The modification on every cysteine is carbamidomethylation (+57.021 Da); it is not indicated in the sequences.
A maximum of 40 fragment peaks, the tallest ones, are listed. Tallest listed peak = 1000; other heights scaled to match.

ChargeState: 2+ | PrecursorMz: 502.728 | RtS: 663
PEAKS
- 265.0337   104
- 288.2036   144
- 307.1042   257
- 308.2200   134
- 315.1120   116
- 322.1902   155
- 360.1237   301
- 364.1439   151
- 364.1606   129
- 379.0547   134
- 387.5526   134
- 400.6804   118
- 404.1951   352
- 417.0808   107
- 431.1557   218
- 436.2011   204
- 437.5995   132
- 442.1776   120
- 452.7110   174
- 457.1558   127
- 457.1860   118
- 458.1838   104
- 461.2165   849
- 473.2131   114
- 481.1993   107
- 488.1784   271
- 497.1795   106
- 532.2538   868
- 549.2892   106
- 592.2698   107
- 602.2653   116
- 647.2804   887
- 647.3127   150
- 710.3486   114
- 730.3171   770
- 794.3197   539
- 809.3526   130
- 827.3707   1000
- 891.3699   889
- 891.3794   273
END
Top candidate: LPM(+15.99)DAGPCK (confident)
Calculated mass: 1003.4467 Da
Share of listed intensity explained: 65%
Backbone bonds with an ion: 6 of 8
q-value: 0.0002
Measured neutral mass: 1003.441 Da
Order not fixed by the main ion series: P7-K9
Identified fragments:
| m/z | ion |
|---|---|
| 315.11 | GPC internal |
| 360.12 | PM(+15.99)D internal |
| 404.20 | y(3) |
| 431.16 | PM(+15.99)DA internal |
| 461.22 | y(4) |
| 488.18 | PM(+15.99)DAG internal |
| 532.25 | y(5) |
| 647.28 | y(6) |
| 730.32 | y(7)-64 |
| 794.32 | y(7) |
| 827.37 | y(8)-64 |
| 891.37 | y(8) |

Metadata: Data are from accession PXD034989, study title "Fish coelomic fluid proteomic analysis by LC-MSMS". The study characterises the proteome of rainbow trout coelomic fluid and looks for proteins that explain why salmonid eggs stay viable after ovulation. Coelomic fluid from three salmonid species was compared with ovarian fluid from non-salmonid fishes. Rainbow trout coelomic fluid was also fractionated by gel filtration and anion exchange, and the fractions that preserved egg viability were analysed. Cleavage enzyme: trypsin. Instrument for these spectra: timsTOF Pro.